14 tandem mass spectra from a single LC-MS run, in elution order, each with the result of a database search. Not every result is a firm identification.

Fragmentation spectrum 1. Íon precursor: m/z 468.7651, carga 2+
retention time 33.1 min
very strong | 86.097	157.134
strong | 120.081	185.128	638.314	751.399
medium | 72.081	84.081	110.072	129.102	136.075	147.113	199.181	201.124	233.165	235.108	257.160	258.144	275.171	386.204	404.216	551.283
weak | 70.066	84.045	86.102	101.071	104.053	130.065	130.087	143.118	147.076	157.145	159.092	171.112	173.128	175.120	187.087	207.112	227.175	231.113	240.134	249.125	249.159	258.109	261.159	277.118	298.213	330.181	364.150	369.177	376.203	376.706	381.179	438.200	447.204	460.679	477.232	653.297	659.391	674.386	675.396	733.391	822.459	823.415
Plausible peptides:
1. ALLSFEQK isolated at M+1 (99%)
Elemental formula: C43H70N10O13 | Monoisotopic mass: 934.5124 Da | Bond coverage: 6 of 7 | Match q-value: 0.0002
Fragment ions:
- imm. E-H2O, 84.045
- imm. K-NH3, 84.081
- imm. L/I, 86.097
- imm. Q, 101.071
- imm. F, 120.081
- y1-H2O, 129.102
- y1-NH3, 130.087
- y1, 147.113
- a2, 157.134
- int. LS-CO, 173.128
- b2, 185.128
- int. LL-CO, 199.181
- int. LS, 201.124
- int. SF-CO, 207.112
- int. LL, 227.175
- int. SF, 235.108
- int. FE-CO, 249.125
- y2-H2O, 257.160
- int. EQ, 258.109
- y2-NH3, 258.144
- y2, 275.171
- int. FE, 277.118
- b3, 298.213
- int. SFE, 364.150
- y6²⁺, 376.203
- y6²⁺+i, 376.706
- y3-H2O, 386.204
- y3, 404.216
- int. LSFE, 477.232
- y4, 551.283
- y5, 638.314
- y6-H2O, 733.391
- y6, 751.399

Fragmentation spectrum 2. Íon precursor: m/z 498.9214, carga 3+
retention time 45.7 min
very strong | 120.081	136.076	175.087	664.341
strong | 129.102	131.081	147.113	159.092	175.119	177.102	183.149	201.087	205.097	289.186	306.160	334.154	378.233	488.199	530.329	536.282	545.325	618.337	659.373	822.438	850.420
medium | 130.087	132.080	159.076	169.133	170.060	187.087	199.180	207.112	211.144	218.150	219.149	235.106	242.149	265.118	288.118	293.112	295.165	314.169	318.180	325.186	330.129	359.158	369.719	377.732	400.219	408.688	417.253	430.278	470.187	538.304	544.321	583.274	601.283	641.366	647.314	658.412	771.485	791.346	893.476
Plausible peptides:
1. SAEAELAYELQAAK isolated at M+1 (99%)
Elemental formula: C65H104N16O24 | Monoisotopic mass: 1492.7409 Da | Bond coverage: 11 of 13 | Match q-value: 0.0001
Fragment ions:
- y1-H2O, 129.102
- y1-NH3, 130.087
- a2, 131.081
- imm. Y, 136.076
- y1, 147.113
- b2, 159.076
- y2, 218.150
- b3, 288.118
- y3, 289.186
- int. AEL, 314.169
- int. EAE, 330.129
- b4, 359.158
- y4-NH3, 400.219
- b5-H2O, 470.187
- b5, 488.199
- y5, 530.329
- b6-H2O, 583.274
- b6, 601.283
- y6-H2O, 641.366
- y6, 659.373
- y7, 822.438
- y8, 893.476

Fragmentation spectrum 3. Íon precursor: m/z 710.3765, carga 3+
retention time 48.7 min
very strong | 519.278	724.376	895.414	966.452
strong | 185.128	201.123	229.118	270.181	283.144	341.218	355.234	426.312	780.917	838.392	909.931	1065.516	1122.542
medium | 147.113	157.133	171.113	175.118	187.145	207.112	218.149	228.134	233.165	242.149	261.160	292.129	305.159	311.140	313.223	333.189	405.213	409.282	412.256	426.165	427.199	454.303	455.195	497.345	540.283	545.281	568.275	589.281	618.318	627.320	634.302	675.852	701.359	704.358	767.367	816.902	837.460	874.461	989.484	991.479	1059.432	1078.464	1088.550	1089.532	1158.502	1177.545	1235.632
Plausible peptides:
1. YAGYIIPPPPPRPNFDASR isolated at M+1 (90%)
Elemental formula: C100H146N26O26 | Monoisotopic mass: 2127.0902 Da | Bond coverage: 8 of 18 | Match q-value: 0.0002
Fragment ions:
- y1, 175.118
- a2, 207.112
- b3, 292.129
- y3, 333.189
- int. AGYI, 405.213
- a4, 427.199
- b4, 455.195
- a5, 540.283
- b5, 568.275
- y11-H2O²⁺, 618.318
- y11²⁺, 627.320
- y12²⁺, 675.852
- parent-NH3³⁺, 704.358
- y13²⁺, 724.376
- y14²⁺, 780.917
- y15²⁺, 837.460
- y11-H2O, 1235.632

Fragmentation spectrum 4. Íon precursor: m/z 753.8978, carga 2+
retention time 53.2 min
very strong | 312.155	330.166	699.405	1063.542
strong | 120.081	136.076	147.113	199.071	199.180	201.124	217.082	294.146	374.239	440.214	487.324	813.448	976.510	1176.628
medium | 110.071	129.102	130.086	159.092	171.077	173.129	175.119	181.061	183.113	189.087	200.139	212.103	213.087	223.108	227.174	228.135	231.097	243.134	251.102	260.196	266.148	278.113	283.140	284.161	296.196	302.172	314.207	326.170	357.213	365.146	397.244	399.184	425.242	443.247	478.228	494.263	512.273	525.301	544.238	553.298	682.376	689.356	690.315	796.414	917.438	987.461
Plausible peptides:
1. ESILSYNPDINIK isolated at M+1 (99%)
Elemental formula: C67H108N16O23 | Monoisotopic mass: 1504.7773 Da | Bond coverage: 10 of 12 | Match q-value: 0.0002
Fragment ions:
- y1-H2O, 129.102
- y1-NH3, 130.086
- imm. Y, 136.076
- y1, 147.113
- int. SI-CO, 173.129
- int. SI-H2O, 183.113
- a2, 189.087
- b2-H2O, 199.071
- int. IL-CO, 199.180
- int. IN-CO, 200.139
- int. SI, 201.124
- int. NP, 212.103
- int. PD, 213.087
- b2, 217.082
- int. SY-CO, 223.108
- int. IL, 227.174
- int. IN, 228.135
- int. SY, 251.102
- y2, 260.196
- int. YN, 278.113
- int. SIL-H2O, 296.196
- a3, 302.172
- b3-H2O, 312.155
- int. SIL, 314.207
- int. PDI, 326.170
- b3, 330.166
- y3-NH3, 357.213
- int. SYN, 365.146
- y3, 374.239
- b4-H2O, 425.242
- int. NPDI, 440.214
- b4, 443.247
- int. LSYN, 478.228
- y4, 487.324
- b5-H2O, 512.273
- int. PDINI, 553.298
- y6-NH3, 682.376
- y6, 699.405
- y7-NH3, 796.414
- y7, 813.448
- y8, 976.510
- y9, 1063.542
- y10, 1176.628

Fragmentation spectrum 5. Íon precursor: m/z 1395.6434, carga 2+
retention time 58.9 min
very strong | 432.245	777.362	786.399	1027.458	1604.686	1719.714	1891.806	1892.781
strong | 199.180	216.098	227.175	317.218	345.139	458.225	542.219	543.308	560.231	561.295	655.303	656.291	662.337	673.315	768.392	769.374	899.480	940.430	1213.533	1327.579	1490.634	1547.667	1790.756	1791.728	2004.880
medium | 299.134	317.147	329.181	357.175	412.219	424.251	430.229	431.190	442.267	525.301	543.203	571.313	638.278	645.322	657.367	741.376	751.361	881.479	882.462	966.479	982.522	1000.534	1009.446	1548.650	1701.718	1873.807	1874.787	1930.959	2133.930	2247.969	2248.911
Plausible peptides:
1. IISQTNEITADGGYNWSYDTEN(deam)GIK (99%)
Elemental formula: C121H180N30O46 | Monoisotopic mass: 2789.2668 Da | Bond coverage: 20 of 24 | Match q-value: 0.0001
Fragment ions:
- a2, 199.180
- int. SQ, 216.098
- b2, 227.175
- int. SQT-H2O, 299.134
- int. SQT, 317.147
- y3, 317.218
- int. ISQ, 329.181
- int. TNE, 345.139
- int. NEI, 357.175
- b4-H2O, 424.251
- int. ISQT, 430.229
- int. SQTN, 431.190
- y4, 432.245
- b4, 442.267
- int. TNEI, 458.225
- b5-H2O, 525.301
- b5, 543.308
- y5, 561.295
- y6, 662.337
- b7-H2O, 768.392
- b7-NH3, 769.374
- y7, 777.362
- b7, 786.399
- b8-H2O, 881.479
- b8-NH3, 882.462
- b8, 899.480
- y8, 940.430
- b9-H2O, 982.522
- b9, 1000.534
- y9-H2O, 1009.446
- y9, 1027.458
- y10, 1213.533
- y11, 1327.579
- y12, 1490.634
- y13, 1547.667
- y14, 1604.686
- y15-H2O, 1701.718
- y15, 1719.714
- y16, 1790.756
- y17-H2O, 1873.807
- y17-NH3, 1874.787
- y17, 1891.806
- y18, 2004.880
- y19, 2133.930
- y20, 2247.969

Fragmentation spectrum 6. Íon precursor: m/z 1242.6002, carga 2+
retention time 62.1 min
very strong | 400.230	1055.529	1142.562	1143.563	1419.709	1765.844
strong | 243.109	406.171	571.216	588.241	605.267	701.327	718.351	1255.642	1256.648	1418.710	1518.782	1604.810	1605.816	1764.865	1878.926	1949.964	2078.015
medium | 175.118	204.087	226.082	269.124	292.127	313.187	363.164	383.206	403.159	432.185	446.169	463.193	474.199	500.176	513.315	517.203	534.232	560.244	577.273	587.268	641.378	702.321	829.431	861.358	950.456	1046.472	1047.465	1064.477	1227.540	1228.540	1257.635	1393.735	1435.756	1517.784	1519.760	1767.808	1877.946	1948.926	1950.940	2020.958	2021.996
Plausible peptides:
1. NQYGAAIC(cam)SVYISPEGMQIPQR isolated at M+2 (99%)
Elemental formula: C107H168N30O34S2 | Monoisotopic mass: 2481.1781 Da | Bond coverage: 17 of 21 | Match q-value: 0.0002
Fragment ions:
- y1, 175.118
- b2-NH3, 226.082
- b2, 243.109
- int. QY, 292.127
- int. GAAI, 313.187
- int. YGAA, 363.164
- y3-NH3, 383.206
- y3, 400.230
- b3, 406.171
- b4-NH3, 446.169
- b4, 463.193
- y4, 513.315
- b5-NH3, 517.203
- b5, 534.232
- a6, 577.273
- b6-H2O, 587.268
- b6-NH3, 588.241
- b6, 605.267
- y5, 641.378
- b7-NH3, 701.327
- b7, 718.351
- y7, 829.431
- b8-NH3, 861.358
- b10-H2O, 1046.472
- b10-NH3, 1047.465
- y9, 1055.529
- b10, 1064.477
- y10, 1142.562
- y10+i, 1143.563
- b11, 1227.540
- b11+i, 1228.540
- y11, 1255.642
- y11+i, 1256.648
- y12, 1418.710
- y12+i, 1419.709
- y13, 1517.784
- y13+i, 1518.782
- y14, 1604.810
- y14+i, 1605.816
- y15, 1764.865
- y16, 1877.946
- y17, 1948.926

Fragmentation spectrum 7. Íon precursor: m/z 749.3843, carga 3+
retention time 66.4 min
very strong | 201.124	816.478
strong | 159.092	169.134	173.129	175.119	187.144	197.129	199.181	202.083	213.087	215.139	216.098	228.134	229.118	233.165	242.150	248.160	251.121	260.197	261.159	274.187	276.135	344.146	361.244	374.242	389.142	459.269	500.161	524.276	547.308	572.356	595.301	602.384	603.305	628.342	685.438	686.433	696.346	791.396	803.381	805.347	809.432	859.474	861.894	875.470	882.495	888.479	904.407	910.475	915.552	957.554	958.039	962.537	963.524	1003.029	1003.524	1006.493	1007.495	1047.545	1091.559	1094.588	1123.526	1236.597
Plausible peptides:
1. FGAASLGADNPDSQVMLINAVR (90%)
Elemental formula: C96H156N28O32S | Monoisotopic mass: 2245.1161 Da | Bond coverage: 8 of 21
Fragment ions:
- y1, 175.119
- int. LGA, 242.150
- y2, 274.187
- b3, 276.135
- y4, 459.269
- y5, 572.356
- y6, 685.438
- y7, 816.478
- y8, 915.552

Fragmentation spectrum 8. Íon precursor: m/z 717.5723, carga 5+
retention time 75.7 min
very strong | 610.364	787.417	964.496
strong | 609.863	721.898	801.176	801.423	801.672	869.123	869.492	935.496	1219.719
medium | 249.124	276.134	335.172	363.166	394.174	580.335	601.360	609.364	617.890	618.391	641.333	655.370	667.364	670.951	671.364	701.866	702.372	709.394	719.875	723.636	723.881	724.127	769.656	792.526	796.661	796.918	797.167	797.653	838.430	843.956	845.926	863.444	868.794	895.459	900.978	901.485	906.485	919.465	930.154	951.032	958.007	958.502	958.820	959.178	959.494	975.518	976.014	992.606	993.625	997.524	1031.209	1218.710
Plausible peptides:
1. GSAFQTVSSLYREQLNNLMTTLRSTQPHFVR isolated at M+2 (80%)
2. GSAFQTVSSLYREQLN(deam)NLMTTLRSTQPHFVR isolated at M+1 (5%)
Fragment ions for the leading candidate:
- a4, 335.172
- b4, 363.166
- y5, 655.370
- y11²⁺, 671.364
- y12²⁺, 721.898
- y13²⁺, 787.417
- y14²⁺, 843.956
- y21³⁺, 868.794
- y21³⁺+i, 869.123
- y15²⁺, 900.978
- y15²⁺+i, 901.485
- y22³⁺, 906.485
- y23³⁺, 935.496
- y16²⁺, 958.007
- y16²⁺+i, 958.502
- y24³⁺, 964.496
- y25³⁺, 997.524
- y26³⁺, 1031.209

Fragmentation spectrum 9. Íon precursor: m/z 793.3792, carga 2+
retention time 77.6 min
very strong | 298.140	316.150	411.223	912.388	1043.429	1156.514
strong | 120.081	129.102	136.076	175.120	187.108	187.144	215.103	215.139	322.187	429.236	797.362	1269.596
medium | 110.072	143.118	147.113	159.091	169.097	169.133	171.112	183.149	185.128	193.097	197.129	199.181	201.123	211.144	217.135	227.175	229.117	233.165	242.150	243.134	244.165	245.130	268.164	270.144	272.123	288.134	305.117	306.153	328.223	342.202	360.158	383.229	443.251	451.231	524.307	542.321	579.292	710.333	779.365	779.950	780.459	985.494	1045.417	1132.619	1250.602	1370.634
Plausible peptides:
1. DVTLLMDSMQEFR isolated at M+1 (99%)
Elemental formula: C67H109N17O23S2 | Monoisotopic mass: 1583.7324 Da | Bond coverage: 11 of 12 | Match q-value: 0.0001
Fragment ions:
- imm. F, 120.081
- y1, 175.120
- a2, 187.108
- int. TL-CO, 187.144
- int. TL-H2O, 197.129
- int. LL-CO, 199.181
- int. VT, 201.123
- b2, 215.103
- int. TL, 215.139
- int. LL, 227.175
- int. LM, 245.130
- b3-H2O, 298.140
- b3, 316.150
- y2, 322.187
- int. TLL, 328.223
- int. LMD, 360.158
- b4-H2O, 411.223
- b4, 429.236
- y3, 451.231
- b5-H2O, 524.307
- b5, 542.321
- y4, 579.292
- y5, 710.333
- y6, 797.362
- y7, 912.388
- y8, 1043.429
- y9, 1156.514
- y10, 1269.596
- y11, 1370.634

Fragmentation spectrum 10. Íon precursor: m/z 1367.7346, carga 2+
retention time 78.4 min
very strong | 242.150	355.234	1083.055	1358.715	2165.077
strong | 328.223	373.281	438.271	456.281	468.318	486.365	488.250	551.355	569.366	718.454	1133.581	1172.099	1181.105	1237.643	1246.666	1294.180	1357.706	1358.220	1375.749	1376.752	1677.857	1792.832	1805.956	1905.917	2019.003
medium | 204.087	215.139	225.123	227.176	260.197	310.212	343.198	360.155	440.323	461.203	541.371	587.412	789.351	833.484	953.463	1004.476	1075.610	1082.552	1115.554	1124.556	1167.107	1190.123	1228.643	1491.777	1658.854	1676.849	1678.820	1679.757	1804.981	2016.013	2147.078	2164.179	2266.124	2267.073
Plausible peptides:
1. LQLLTPFDKWDGKDLEDMTILIK isolated at M+2 (99%)
Elemental formula: C126H202N28O37S | Monoisotopic mass: 2731.4506 Da | Bond coverage: 13 of 22 | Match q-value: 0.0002
Fragment ions:
- int. LT, 215.139
- b2-NH3, 225.123
- int. LL, 227.176
- b2, 242.150
- y2, 260.197
- int. LLT-H2O, 310.212
- int. LLT, 328.223
- b3, 355.234
- int. PFD, 360.155
- y3, 373.281
- a4, 440.323
- int. QLLT, 456.281
- int. TPFD, 461.203
- b4, 468.318
- y4, 486.365
- int. PFDK, 488.250
- a5, 541.371
- b5-H2O, 551.355
- b5, 569.366
- y5, 587.412
- y6, 718.454
- int. PFDKWD, 789.351
- y7, 833.484
- y9, 1075.610
- y18²⁺, 1082.552
- y18²⁺+i, 1083.055
- y19-NH3²⁺, 1124.556
- y20-NH3²⁺, 1181.105
- y21-NH3²⁺, 1237.643
- b11, 1357.706
- parent-NH3²⁺, 1358.220
- y12-NH3, 1358.715
- y12, 1375.749
- y12+i, 1376.752
- y14-H2O, 1658.854
- y14, 1676.849
- y14+i, 1677.857
- y18-NH3, 2147.078

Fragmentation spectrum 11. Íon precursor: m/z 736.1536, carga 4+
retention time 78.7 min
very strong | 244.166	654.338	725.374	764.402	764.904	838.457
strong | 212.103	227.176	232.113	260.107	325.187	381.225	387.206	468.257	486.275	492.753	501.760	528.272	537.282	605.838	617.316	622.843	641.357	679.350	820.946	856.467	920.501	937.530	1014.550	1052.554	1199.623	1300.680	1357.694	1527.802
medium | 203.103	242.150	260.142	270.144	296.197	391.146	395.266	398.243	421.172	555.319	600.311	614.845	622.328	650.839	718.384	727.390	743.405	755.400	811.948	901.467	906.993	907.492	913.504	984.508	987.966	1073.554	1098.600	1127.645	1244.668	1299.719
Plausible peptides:
1. LLC(cam)VMKPATLTALGLGTFDVLAWSHPK isolated at M+2 (99%)
Elemental formula: C136H219N33O35S2 | Monoisotopic mass: 2938.5813 Da | Bond coverage: 21 of 26 | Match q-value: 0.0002
Fragment ions:
- b2, 227.176
- int. C(cam)V-CO, 232.113
- int. ALG, 242.150
- y2, 244.166
- int. C(cam)V, 260.107
- int. MK, 260.142
- int. PAT, 270.144
- y3, 381.225
- b3, 387.206
- int. C(cam)VM, 391.146
- int. KPAT, 398.243
- int. GTFD, 421.172
- y4, 468.257
- b4, 486.275
- b10-H2O²⁺, 555.319
- y10²⁺, 600.311
- b11-H2O²⁺, 605.838
- b11²⁺, 614.845
- b5, 617.316
- b12-H2O²⁺, 641.357
- y11²⁺, 650.839
- y5, 654.338
- y12²⁺, 679.350
- y6, 725.374
- y14-H2O²⁺, 755.400
- y14²⁺, 764.402
- y14²⁺+i, 764.904
- b16-NH3²⁺, 811.948
- y15²⁺, 820.946
- y7, 838.457
- y16²⁺, 856.467
- y17²⁺, 906.993
- y17²⁺+i, 907.492
- b8, 913.504
- y8-NH3, 920.501
- y8, 937.530
- b9, 1014.550
- y9, 1052.554
- y10, 1199.623
- b12, 1299.719
- y11, 1300.680
- y12, 1357.694
- y14, 1527.802

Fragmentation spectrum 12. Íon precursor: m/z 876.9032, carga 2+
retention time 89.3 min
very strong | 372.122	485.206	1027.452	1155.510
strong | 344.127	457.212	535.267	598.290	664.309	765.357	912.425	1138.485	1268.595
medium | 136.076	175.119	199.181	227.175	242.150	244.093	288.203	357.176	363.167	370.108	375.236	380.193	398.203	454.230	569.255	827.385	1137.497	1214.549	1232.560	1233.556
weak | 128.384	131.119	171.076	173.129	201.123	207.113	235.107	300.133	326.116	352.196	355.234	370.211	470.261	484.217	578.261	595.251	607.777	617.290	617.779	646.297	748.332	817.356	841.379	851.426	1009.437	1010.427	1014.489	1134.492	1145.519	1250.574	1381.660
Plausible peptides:
1. C(pyrocam)DLLLQDFTEC(cam)SLR (70%)
Fragment ions:
- int. SL-CO, 173.129
- y1, 175.119
- int. LL-CO, 199.181
- int. SL, 201.123
- int. LL, 227.175
- int. LQ, 242.150
- int. QD, 244.093
- y2, 288.203
- a3, 344.127
- int. LLQ, 355.234
- int. LQD, 357.176
- b3, 372.122
- y3, 375.236
- a4, 457.212
- int. LLQD, 470.261
- b4, 485.206
- y4, 535.267
- y9-H2O²⁺, 569.255
- y9²⁺, 578.261
- b5, 598.290
- y5-H2O, 646.297
- y5, 664.309
- y6-NH3, 748.332
- y6, 765.357
- b7, 841.379
- y7, 912.425
- y8-H2O, 1009.437
- y8-NH3, 1010.427
- y8, 1027.452
- y9-H2O, 1137.497
- y9-NH3, 1138.485
- y9, 1155.510
- y10-H2O, 1250.574
- y10, 1268.595

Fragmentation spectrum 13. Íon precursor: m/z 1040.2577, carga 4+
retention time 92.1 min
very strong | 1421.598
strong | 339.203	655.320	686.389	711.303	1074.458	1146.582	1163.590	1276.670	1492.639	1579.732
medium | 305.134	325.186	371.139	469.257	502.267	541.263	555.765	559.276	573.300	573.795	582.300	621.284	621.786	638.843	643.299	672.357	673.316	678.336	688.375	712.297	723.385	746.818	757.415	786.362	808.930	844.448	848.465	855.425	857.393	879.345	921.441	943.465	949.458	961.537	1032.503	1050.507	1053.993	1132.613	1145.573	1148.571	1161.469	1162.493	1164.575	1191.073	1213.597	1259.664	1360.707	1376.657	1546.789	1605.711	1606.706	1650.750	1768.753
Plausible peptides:
1. LTDTGAINYTIIVSATASDAAPLQYLAPYSGC(cam)AMGEFFR isolated at M+2 (90%)
Elemental formula: C186H283N45O59S2 | Monoisotopic mass: 4154.9969 Da | Bond coverage: 17 of 38 | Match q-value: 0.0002
Fragment ions:
- int. PLQ, 339.203
- y3, 469.257
- int. PLQY, 502.267
- b6-H2O, 541.263
- b6, 559.276
- y5, 655.320
- b7, 672.357
- int. PLQYLA, 686.389
- y12²⁺, 711.303
- y13²⁺, 746.818
- y6, 786.362
- y7, 857.393
- b9, 949.458
- b10-H2O, 1032.503
- b10, 1050.507
- y18²⁺, 1053.993
- y9, 1074.458
- b11-H2O, 1145.573
- b11-NH3, 1146.582
- y10, 1161.469
- b11, 1163.590
- b12-NH3, 1259.664
- b12, 1276.670
- y12, 1421.598
- y13, 1492.639
- y14, 1605.711
- y14+i, 1606.706
- y15, 1768.753

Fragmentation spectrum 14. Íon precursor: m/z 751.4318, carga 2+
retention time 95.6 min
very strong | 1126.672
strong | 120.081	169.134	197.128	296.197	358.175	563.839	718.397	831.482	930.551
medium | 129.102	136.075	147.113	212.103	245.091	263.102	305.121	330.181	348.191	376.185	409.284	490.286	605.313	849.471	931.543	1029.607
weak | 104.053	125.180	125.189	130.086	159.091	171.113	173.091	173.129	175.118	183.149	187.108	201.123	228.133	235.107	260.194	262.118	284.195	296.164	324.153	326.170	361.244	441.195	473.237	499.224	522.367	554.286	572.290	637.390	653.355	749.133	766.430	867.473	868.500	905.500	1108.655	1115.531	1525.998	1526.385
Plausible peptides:
1. FS(fo)IPVVLLDETLK (75%)
2. (fo)-FSIPVVLLDETLK (15%)
Fragment ions for the leading candidate:
- imm. F, 120.081
- y1-H2O, 129.102
- y1-NH3, 130.086
- y1, 147.113
- int. PV-CO, 169.134
- int. PV, 197.128
- a2, 235.107
- b2-H2O, 245.091
- y2, 260.194
- b2, 263.102
- int. PVV, 296.197
- int. S(fo)IP, 326.170
- a3, 348.191
- b3-H2O, 358.175
- y3, 361.244
- b3, 376.185
- b4, 473.237
- y4, 490.286
- int. PVVLL, 522.367
- y10²⁺, 563.839
- y5, 605.313
- int. PVVLLD, 637.390
- y6, 718.397
- y7, 831.482
- y8, 930.551
- y9, 1029.607
- y10-H2O, 1108.655
- y10, 1126.672

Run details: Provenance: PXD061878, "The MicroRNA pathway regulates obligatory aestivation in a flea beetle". Taxon: Psylliodes chrysocephalus. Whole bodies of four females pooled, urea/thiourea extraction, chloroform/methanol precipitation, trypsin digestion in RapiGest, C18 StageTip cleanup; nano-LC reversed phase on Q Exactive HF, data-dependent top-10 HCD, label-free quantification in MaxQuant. Experimental condition: material: whole body, adult females (pool of 4). Proteolysis: trypsin. Peptide fragmentation: HCD.